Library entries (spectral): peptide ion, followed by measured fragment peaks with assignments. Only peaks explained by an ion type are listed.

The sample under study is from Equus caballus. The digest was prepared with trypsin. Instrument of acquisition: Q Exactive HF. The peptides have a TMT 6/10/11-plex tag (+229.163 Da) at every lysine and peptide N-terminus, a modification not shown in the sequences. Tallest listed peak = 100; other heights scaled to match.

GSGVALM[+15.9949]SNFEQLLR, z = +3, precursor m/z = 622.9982
BEGIN PEAKS
120.081(19) "imm F"
158.092(4) "y1-NH3"
175.119(24) "y1"
230.170(32) "whole tag"
242.149(3) "int QL"
271.176(5) "y2-NH3"
288.203(10) "y2"
401.287(8) "y3"
431.245(19) "b3"
502.318(24) "a4"
529.346(17) "y4"
530.313(59) "b4"
573.355(10) "a5"
601.350(100) "b5"
640.378(3) "y5-H2O"
658.388(16) "y5"
686.440(5) "a6"
714.435(31) "b6"
805.456(17) "y6"
861.467(3) "b7"
902.474(4) "y7-NH3"
919.498(9) "y7"
988.519(3) "y8-H2O"
989.509(5) "y8-NH3"
1006.530(21) "y8"
1089.569(12) "y9-CH4SO"
END PEAKS
Estimated confidence: high

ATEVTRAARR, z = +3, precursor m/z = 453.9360
BEGIN PEAKS
112.087(10) "imm R-NH3"
158.092(15) "y1-NH3"
175.119(62) "y1"
230.170(100) "whole tag"
313.207(6) "y2-H2O"
331.218(6) "y2"
365.731(7) "y6++"
385.219(6) "y3-NH3"
402.245(21) "b2"
513.277(6) "b3-H2O"
531.288(43) "b3"
630.356(57) "b4"
END PEAKS
Estimated confidence: fairly high

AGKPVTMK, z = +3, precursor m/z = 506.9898
BEGIN PEAKS
230.170(100) "whole tag"
273.212(9) "a1"
301.207(15) "b1"
358.228(8) "b2"
358.247(20) "b3++"
376.275(22) "y1"
456.307(14) "b5++"
572.354(4) "b7++"
608.364(28) "y3"
609.886(13) "y7++"
707.431(7) "y4"
715.485(7) "b3"
804.484(57) "y5"
END PEAKS
Estimated confidence: high

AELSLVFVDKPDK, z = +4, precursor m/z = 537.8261
BEGIN PEAKS
120.081(77) "imm F"
219.149(23) "int VF-CO"
230.170(67) "whole tag"
247.144(7) "int VF"
273.211(3) "a1"
294.681(9) "y3++"
301.207(7) "b1"
362.171(2) "int FVD"
376.275(37) "y1"
402.254(5) "a2"
430.249(27) "b2"
473.291(10) "y2-H2O"
473.310(51) "y4++"
491.302(12) "y2"
515.339(6) "a3"
530.823(36) "y5++"
543.334(30) "b3"
570.345(3) "y3-H2O"
572.360(10) "int VDK"
580.358(35) "y6++"
588.355(52) "y3"
602.371(10) "a4"
612.355(47) "b4-H2O"
630.365(100) "b4"
653.892(52) "y7++"
703.425(12) "y8++"
715.454(14) "a5"
719.429(9) "int FVDK"
725.439(17) "b5-H2O"
743.449(64) "b5"
842.518(26) "b6"
989.582(4) "b7"
END PEAKS
Estimated confidence: high

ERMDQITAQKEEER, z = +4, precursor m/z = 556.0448
BEGIN PEAKS
112.087(6) "imm R-NH3"
158.092(5) "y1-NH3"
175.119(37) "y1"
230.170(40) "whole tag"
258.161(10) "b2++"
304.161(33) "y2"
359.213(8) "b1"
381.194(100) "b4++"
433.204(6) "y3"
445.223(13) "b5++"
498.287(13) "b2-NH3"
501.766(7) "b6++"
551.794(5) "parent-NH3++++"
552.289(8) "b7++"
553.981(7) "b10+++"
559.803(11) "y7++"
562.247(4) "y4"
587.809(4) "b8++"
596.994(12) "b11+++"
610.328(29) "y8++"
629.327(7) "b3-NH3"
640.009(12) "b12+++"
651.838(3) "b9++"
666.869(12) "y9++"
721.894(4) "y10-H2O++"
722.385(8) "y10-NH3++"
730.899(21) "y10++"
744.354(12) "b4-NH3"
761.381(6) "b4"
872.413(10) "b5-NH3"
END PEAKS
Estimated confidence: high